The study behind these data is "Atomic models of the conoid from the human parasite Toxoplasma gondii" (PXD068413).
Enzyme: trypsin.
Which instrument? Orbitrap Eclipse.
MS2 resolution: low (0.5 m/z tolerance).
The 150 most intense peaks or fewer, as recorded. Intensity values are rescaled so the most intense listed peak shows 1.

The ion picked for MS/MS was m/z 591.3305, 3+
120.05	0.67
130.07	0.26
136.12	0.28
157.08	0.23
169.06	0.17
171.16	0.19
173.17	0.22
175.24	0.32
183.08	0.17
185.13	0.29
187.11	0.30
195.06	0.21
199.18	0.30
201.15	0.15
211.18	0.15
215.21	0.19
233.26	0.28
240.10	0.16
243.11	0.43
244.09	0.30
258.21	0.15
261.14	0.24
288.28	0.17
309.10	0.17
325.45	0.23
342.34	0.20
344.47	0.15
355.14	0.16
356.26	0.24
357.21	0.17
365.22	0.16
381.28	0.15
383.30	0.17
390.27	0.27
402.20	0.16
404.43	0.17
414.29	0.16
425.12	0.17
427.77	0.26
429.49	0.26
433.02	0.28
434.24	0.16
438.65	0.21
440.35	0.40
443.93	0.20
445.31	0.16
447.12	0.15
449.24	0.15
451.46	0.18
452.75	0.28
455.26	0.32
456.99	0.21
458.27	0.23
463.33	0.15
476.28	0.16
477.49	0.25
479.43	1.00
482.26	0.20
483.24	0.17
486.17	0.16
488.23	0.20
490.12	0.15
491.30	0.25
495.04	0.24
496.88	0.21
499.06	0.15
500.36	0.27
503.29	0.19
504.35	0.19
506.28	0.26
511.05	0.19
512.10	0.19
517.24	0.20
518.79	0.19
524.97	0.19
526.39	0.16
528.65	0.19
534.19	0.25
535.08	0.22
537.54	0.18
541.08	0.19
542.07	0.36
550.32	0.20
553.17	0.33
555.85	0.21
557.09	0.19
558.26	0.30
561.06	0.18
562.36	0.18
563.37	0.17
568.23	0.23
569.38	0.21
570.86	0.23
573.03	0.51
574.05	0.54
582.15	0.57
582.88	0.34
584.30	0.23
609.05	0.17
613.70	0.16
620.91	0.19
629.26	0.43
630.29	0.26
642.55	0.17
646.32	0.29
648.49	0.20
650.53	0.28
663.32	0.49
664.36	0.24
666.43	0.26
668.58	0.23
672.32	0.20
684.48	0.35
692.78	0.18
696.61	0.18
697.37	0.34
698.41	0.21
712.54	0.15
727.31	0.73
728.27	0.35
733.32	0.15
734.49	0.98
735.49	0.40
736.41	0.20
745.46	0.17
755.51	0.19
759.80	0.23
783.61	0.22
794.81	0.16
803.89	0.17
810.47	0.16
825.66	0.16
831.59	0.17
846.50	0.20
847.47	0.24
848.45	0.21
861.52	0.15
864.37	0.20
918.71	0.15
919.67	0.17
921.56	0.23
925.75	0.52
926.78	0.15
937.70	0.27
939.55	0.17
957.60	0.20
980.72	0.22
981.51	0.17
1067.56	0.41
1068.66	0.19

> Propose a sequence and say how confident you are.
LLKEEAVAAIAC(+57.02)LSQR
Certainty: 99%

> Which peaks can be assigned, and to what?
175.24 is y1 | 390.27 is y3 | 463.33 is b9++ | 663.32 is y5 | 664.36 is y5 isotope | 684.48 is b6 | 734.49 is y6 | 783.61 is b7 | 847.47 is y7 | 925.75 is b9 | 926.78 is b9 isotope